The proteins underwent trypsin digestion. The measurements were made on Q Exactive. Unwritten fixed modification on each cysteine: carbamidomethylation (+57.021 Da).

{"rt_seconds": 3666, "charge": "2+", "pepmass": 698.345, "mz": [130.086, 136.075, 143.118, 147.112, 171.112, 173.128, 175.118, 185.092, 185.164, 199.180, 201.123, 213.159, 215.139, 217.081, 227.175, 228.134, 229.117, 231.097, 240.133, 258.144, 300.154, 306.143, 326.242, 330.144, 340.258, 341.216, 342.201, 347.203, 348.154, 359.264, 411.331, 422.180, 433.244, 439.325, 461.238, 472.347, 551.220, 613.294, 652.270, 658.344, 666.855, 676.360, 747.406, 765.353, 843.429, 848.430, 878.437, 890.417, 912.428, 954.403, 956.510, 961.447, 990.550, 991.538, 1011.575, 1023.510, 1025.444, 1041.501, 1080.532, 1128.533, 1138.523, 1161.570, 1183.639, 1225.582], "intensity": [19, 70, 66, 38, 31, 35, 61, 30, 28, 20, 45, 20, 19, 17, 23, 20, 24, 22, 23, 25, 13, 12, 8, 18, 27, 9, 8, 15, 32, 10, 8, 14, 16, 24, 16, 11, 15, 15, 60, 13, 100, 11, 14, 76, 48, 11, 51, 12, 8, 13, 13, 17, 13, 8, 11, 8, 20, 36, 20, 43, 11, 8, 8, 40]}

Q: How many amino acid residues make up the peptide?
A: 12 amino acid residues.

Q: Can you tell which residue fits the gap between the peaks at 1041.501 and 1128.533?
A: The residue mass of serine (S) is 87.032, which matches the gap of 87.032.

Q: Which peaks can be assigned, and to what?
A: 175.118 (y1 +R) | 422.180 (y3 +SC) | 551.220 (y4 +E) | 652.270 (y5 +T) | 765.353 (y6 +L) | 878.437 (y7 +L) | 1041.501 (y8 +Y) | 1128.533 (y9 +S) | 1225.582 (y10 +P) | 613.294 (y10^2) | 171.112 (b2 +GI) | 956.510 (b9-H2O) | 143.118 (a2) | 330.144 (internal-PSY-H2O) | 348.154 (internal-PSY) | 461.238 (internal-IPSY) | 136.075 (imm(Y))

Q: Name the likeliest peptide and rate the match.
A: GIPSYLLTESCR (good, 90%)

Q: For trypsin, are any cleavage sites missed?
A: Count: 0.

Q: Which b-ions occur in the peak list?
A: b2.